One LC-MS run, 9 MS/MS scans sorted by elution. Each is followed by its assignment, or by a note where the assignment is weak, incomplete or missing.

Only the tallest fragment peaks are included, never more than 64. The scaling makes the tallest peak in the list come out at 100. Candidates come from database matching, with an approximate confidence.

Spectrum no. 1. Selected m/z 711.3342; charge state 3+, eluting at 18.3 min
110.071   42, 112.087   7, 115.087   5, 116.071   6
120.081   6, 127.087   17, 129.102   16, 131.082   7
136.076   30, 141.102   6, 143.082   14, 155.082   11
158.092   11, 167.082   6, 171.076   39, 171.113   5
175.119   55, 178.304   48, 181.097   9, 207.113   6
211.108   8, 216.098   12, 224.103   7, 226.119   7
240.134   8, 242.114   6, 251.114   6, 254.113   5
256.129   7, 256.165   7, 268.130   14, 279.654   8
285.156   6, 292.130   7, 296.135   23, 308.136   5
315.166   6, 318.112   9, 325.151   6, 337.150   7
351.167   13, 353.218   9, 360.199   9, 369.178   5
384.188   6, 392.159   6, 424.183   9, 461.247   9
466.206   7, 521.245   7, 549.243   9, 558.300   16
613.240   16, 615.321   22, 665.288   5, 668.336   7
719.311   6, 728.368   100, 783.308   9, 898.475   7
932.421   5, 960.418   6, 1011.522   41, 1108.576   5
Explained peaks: 175.119: y1 +R, 360.199: y3 +GQ, 461.247: y4 +T, 558.300: y5 +P, 279.654: y5++, 615.321: y6 +G, 728.368: y7 +P[+15.9949], 898.475: y9 +GL, 1011.522: y10 +P[+15.9949], 1108.576: y11 +P, 296.135: b3 +TGH, 466.206: b5 +P[+15.9949]G, 613.240: b6 +M[+15.9949], 783.308: b8 +P[+15.9949]G, 392.159: b8++, 158.092: y1-NH3, 549.243: b6-CH4SO, 719.311: b8-CH4SO, 960.418: b11-CH4SO, 131.082: a2, 127.087: int. GP-CO, 143.082: int. P[+15.9949]G-CO, 155.082: int. GP, 171.076: int. P[+15.9949]G, 171.113: int. GL, 211.108: int. PP[+15.9949], 224.103: int. GPS-H2O, 242.114: int. GPS, 251.114: int. HP[+15.9949], 256.129: int. GPT, 268.130: int. P[+15.9949]GP, 308.136: int. GHP[+15.9949], 318.112: int. P[+15.9949]GM[+15.9949], 325.151: int. GPP[+15.9949]G, 369.178: int. P[+15.9949]GPT, 384.188: int. PTGQ, 110.071: Imm-H, 112.087: Imm-R-NH3
Match: TGHP[+15.9949]GM[+15.9949]P[+15.9949]GPSGPP[+15.9949]GLP[+15.9949]GPTGQR
Posterior probability: 75%

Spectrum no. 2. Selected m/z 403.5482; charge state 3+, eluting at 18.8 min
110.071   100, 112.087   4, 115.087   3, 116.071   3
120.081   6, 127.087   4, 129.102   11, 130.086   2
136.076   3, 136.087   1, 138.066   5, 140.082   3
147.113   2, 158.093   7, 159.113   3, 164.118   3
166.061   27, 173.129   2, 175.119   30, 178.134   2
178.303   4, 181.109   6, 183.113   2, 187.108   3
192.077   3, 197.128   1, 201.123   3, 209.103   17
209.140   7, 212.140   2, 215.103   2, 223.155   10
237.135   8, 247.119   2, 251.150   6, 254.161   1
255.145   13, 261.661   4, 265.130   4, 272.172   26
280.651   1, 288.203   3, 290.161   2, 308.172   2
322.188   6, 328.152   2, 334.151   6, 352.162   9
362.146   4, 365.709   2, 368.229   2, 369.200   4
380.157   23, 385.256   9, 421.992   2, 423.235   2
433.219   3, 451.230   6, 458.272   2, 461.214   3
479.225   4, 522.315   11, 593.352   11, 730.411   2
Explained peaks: 175.119: y1 +R, 272.172: y2 +P, 385.256: y3 +I, 522.315: y4 +H, 261.661: y4++, 593.352: y5 +A, 730.411: y6 +H, 365.709: y6++, 166.061: b1 +[+27.9949]-H, 265.130: b2 +V, 380.157: b3 +D, 479.225: b4 +V, 158.093: y1-NH3, 254.161: y2-H2O, 255.145: y2-NH3, 368.229: y3-NH3, 247.119: b2-H2O, 362.146: b3-H2O, 461.214: b4-H2O, 138.066: a1, 237.135: a2, 352.162: a3, 451.230: a4, 181.109: int. HA-CO, 187.108: int. VD-CO, 209.103: int. HA, 215.103: int. VD, 223.155: int. HI-CO, 251.150: int. HI, 308.172: int. VHA, 322.188: int. AHI, 110.071: Imm-H, 112.087: Imm-R-NH3
Match: [+27.9949]-HVDVHAHIPR
Posterior probability: 90%
Explained intensity: 79%

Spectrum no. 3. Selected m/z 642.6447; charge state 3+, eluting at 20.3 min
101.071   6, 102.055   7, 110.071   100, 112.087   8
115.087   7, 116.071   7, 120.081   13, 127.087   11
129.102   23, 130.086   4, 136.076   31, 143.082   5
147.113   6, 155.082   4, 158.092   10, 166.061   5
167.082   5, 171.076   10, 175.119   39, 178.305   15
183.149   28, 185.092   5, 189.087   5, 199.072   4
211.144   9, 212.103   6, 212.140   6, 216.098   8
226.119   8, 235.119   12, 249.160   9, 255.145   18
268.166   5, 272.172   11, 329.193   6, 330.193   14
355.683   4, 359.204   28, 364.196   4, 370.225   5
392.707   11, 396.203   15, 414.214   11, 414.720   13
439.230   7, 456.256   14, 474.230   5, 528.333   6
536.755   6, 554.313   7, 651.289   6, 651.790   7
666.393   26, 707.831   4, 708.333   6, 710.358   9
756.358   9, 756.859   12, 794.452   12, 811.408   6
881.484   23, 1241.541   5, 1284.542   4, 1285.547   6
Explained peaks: 175.119: y1 +R, 272.172: y2 +P, 359.204: y3 +S, 474.230: y4 +D, 364.196: y6++ +PR, 414.720: y7++ +T, 536.755: y9++ +ED, 651.289: y12++ +GGD, 707.831: y13++ +L, 756.358: y14++ +P, 414.214: b3 +YIH, 158.092: y1-NH3, 255.145: y2-NH3, 710.358: y6-NH3, 355.683: y6-NH3++, 811.408: y7-NH3, 1284.542: y12-NH3, 396.203: b3-H2O, 249.160: a2, 167.082: int. SP-H2O, 183.149: int. PL-CO, 185.092: int. SP, 211.144: int. PL, 235.119: int. HP, 268.166: int. PLG, 102.055: Imm-E, 110.071: Imm-H, 112.087: Imm-R-NH3, 136.076: Imm-Y, 651.790: y12++ iso1, 708.333: y13++ iso1, 756.859: y14++ iso1, 1285.547: y12-NH3 iso1
Match: YIHPLGGDEDTPRDSPR with an M+1 precursor
Posterior probability: 99%
Explained intensity: 61%
Organism: Scylla paramamosain

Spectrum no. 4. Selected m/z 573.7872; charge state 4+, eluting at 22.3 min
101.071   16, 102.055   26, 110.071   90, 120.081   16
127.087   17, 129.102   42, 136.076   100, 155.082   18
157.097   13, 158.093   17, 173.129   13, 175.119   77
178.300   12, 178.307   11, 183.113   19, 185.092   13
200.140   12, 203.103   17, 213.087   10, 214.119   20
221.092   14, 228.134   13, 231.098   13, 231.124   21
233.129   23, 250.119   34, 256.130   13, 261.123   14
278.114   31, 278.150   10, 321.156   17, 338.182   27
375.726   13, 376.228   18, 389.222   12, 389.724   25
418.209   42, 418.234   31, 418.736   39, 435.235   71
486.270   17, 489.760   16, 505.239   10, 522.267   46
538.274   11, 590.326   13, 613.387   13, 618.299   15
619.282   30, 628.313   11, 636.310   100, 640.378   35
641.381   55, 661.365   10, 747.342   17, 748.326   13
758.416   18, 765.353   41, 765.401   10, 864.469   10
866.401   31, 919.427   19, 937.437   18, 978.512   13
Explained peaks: 175.119: y1 +R, 338.182: y2 +Y, 435.235: y3 +P, 522.267: y4 +S, 636.310: y5 +N, 765.353: y6 +E, 866.401: y7 +T, 937.437: y8 +A, 538.274: b5, 765.401: b7 +VQ, 864.469: b8 +V, 978.512: b9 +N, 489.760: b9++, 628.313: b12++ +YGG, 158.093: y1-NH3, 321.156: y2-NH3, 418.209: y3-NH3, 505.239: y4-NH3, 618.299: y5-H2O, 619.282: y5-NH3, 747.342: y6-H2O, 748.326: y6-NH3, 919.427: y8-H2O, 129.102: int. GV-CO, 157.097: int. GV, 185.092: int. SP, 200.140: int. VQ-CO, 203.103: int. TE-CO, 213.087: int. TE-H2O, 214.119: int. VN, 221.092: int. YG, 228.134: int. VQ, 231.098: int. TE, 233.129: int. PY-CO, 250.119: int. NY-CO, 261.123: int. PY, 278.114: int. NY, 101.071: Imm-Q, 102.055: Imm-E, 110.071: Imm-H, 136.076: Imm-Y
Match: GNKHTVQVNYGGVATENSPYR with an M+1 precursor
Posterior probability: 99%
Explained intensity: 72%
Organism: Scylla paramamosain

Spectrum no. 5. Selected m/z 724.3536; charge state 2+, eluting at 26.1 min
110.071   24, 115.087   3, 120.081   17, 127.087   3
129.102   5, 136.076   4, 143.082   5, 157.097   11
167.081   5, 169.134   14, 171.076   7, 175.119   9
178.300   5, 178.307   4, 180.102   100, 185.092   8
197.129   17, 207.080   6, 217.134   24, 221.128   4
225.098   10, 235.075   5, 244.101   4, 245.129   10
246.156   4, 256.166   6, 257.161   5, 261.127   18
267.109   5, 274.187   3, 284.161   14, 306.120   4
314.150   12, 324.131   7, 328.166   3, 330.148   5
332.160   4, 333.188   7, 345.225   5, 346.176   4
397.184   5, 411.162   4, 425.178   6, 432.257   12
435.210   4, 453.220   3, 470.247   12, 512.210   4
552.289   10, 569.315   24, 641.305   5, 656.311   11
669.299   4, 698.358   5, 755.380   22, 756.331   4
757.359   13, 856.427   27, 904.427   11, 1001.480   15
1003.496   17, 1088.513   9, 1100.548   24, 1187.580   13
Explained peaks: 274.187: y2 +RV, 345.225: y3 +A, 432.257: y4 +S, 569.315: y5 +H, 698.358: y6 +E, 755.380: y7 +G, 856.427: y8 +T, 1003.496: y9 +F, 1100.548: y10 +P, 1187.580: y11 +S, 261.127: b2 +LM[+15.9949], 257.161: y2-NH3, 552.289: y5-NH3, 197.129: b2-CH4SO, 284.161: b3-CH4SO, 330.148: b3-H2O, 306.120: int. GEH-H2O, 314.150: int. SPF-H2O, 324.131: int. GEH, 328.166: int. PFT-H2O, 332.160: int. SPF, 346.176: int. PFT, 411.162: int. GEHS, 425.178: int. TGEH, 669.299: int. PFTGEH, 110.071: Imm-H, 120.081: Imm-F
Match: LM[+15.9949]SPFTGEHSARV
Posterior probability: 99%
Explained intensity: 46%

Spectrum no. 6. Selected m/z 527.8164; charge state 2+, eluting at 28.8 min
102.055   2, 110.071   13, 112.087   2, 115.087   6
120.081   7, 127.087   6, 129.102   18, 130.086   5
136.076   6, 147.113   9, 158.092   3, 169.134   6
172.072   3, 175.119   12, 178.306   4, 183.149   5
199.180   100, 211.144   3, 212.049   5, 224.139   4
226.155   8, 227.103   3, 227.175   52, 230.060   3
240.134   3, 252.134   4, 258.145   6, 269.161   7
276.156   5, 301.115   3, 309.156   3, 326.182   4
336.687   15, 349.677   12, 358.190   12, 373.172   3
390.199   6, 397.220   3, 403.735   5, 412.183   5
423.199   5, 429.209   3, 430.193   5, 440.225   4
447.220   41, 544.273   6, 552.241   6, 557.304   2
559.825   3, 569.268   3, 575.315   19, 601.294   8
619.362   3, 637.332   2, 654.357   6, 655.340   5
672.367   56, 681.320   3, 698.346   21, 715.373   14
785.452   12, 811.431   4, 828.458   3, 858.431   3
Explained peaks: 147.113: y1 +K, 276.156: y2 +E, 390.199: y3 +N, 447.220: y4 +G, 575.315: y5 +K, 672.367: y6 +P, 336.687: y6++, 785.452: y7 +L, 130.086: y1-NH3, 258.145: y2-H2O, 373.172: y3-NH3, 429.209: y4-H2O, 430.193: y4-NH3, 557.304: y5-H2O, 654.357: y6-H2O, 655.340: y6-NH3, 129.102: a1, 301.115: int. GNE, 397.220: int. PKGN, 102.055: Imm-E
Match: [+43.0058]-LLLPKGNEK
Posterior probability: 50%

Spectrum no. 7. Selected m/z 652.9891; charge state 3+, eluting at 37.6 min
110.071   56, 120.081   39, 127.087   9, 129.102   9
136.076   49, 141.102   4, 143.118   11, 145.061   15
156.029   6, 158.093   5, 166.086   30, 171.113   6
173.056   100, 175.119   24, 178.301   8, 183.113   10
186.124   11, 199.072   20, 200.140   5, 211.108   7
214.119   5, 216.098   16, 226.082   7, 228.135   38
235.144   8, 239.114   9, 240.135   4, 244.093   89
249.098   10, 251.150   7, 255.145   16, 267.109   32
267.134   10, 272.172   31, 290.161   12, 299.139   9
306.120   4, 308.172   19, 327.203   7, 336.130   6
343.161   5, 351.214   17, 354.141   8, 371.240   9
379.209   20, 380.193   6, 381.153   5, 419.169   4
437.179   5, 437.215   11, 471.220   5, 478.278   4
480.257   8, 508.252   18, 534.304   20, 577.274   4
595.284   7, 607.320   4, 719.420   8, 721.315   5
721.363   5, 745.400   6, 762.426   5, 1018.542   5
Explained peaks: 175.119: y1 +R, 272.172: y2 +P, 371.240: y3 +V, 186.124: y3++, 534.304: y4 +Y, 762.426: y6 +GK[+43.0058], 228.135: b2 +IN, 327.203: b3 +V, 158.093: y1-NH3, 255.145: y2-NH3, 745.400: y6-NH3, 211.108: b2-NH3, 200.140: a2, 136.076: Imm-Y
Match: INVYYNEGNQGK[+43.0058]YVPR
Posterior probability: 35%

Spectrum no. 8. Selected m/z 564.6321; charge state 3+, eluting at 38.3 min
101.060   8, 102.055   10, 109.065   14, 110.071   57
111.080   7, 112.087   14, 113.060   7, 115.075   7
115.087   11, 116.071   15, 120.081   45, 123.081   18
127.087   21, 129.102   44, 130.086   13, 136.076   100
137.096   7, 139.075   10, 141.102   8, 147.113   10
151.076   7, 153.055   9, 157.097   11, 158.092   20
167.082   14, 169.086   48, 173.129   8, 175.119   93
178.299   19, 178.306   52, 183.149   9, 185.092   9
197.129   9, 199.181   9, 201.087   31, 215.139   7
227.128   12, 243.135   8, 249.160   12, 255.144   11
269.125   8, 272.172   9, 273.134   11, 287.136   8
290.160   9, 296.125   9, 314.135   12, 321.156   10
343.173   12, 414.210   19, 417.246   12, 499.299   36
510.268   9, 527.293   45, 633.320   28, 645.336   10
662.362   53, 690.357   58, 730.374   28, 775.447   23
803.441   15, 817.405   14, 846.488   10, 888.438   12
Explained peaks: 175.119: y1 +R, 417.246: y3 +LE, 633.320: y5 +SE, 730.374: y6 +P, 817.405: y7 +S, 888.438: y8 +A, 343.173: b3 +RGE, 414.210: b4 +A, 527.293: b5 +L, 690.357: b6 +Y, 803.441: b7 +L, 158.092: y1-NH3, 287.136: y2-NH3, 510.268: b5-NH3, 255.144: b5-H2O++, 499.299: a5, 662.362: a6, 775.447: a7, 296.125: int. PSE-H2O, 314.135: int. PSE, 102.055: Imm-E, 112.087: Imm-R-NH3, 136.076: Imm-Y
Match: RGEALYLASPSELER with an M+1 precursor
Posterior probability: 99%
Explained intensity: 50%
Organism: Scylla paramamosain

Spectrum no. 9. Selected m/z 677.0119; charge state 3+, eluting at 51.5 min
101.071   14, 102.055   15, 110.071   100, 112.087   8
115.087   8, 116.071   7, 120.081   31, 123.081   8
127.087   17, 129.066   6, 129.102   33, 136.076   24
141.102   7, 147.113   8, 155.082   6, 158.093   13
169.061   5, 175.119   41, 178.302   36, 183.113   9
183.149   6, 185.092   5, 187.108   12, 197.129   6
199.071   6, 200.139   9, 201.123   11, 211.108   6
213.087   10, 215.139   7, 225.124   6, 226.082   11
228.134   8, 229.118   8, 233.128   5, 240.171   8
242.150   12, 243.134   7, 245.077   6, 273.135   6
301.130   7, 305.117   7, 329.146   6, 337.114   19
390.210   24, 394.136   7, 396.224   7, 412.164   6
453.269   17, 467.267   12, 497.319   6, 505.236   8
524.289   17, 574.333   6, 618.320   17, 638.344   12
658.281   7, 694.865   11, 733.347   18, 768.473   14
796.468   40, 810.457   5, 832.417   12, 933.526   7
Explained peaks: 175.119: y1 +R, 390.210: y3 +TN, 505.236: y4 +D, 618.320: y5 +I, 733.347: y6 +D, 832.417: y7 +V, 158.093: y1-NH3, 396.224: b3-NH3, 101.071: Imm-Q, 102.055: Imm-E, 112.087: Imm-R-NH3
Match: K[+43.0058]LQAELEDVQVDIDTNR
Posterior probability: 30%
Close rivals: [+43.0058]-KLQAELEDVQVDIDTNR - 5%
Same sequence; the site is what is uncertain.

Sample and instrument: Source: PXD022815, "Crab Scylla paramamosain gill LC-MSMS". Source organism: Scylla paramamosain. Enzymatic digestion was performed using trypsin. Mass spectrometer: Orbitrap Fusion Lumos. Fragmentation method: HCD.